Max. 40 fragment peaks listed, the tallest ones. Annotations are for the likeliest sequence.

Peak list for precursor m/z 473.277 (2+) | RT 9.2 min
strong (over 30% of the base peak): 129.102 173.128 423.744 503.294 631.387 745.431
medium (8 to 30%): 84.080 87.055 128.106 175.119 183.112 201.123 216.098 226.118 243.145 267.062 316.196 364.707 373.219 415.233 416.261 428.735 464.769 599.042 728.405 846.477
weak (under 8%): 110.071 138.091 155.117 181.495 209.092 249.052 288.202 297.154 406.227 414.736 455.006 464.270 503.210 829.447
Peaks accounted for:
84.08 → K-NH3 immonium
87.06 → N immonium
173.13 → a2
175.12 → y1
183.11 → b2-H2O
201.12 → b2
216.10 → int. TN
243.15 → y4-H2O^2
288.20 → y2
297.15 → b3-H2O
316.20 → y5^2
364.71 → y6-NH3^2
373.22 → y6^2
414.74 → y7-H2O^2
415.23 → y7-NH3^2
416.26 → y3
423.74 → y7^2
464.27 → precursor-H2O^2
503.29 → y4
631.39 → y5
728.41 → y6-NH3
745.43 → y6
829.45 → y7-NH3
846.48 → y7
Match: VTNKSQIR [0.99]
Formula: C39H72N14O13 | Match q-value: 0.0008 | Observed mass: 944.539 Da | Stretches of unproven order: none

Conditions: Taxon: Homo sapiens. The study looks for host proteins that bind HIV-1 Tat RNA and help maintain latency. In latently infected J-Lat 10.6 cells, a biotinylated Tat-specific RNA probe was used for pull-down and compared with a control RNA probe. Bound proteins were identified by LC-MS/MS. The sample: strain: J-Lat 10.6 (latently HIV-1-infected Jurkat); material: cell lysate; extract: RNA pull-down eluate. Protease for the digest: trypsin. Run on Orbitrap Fusion Lumos, fragmented with HCD.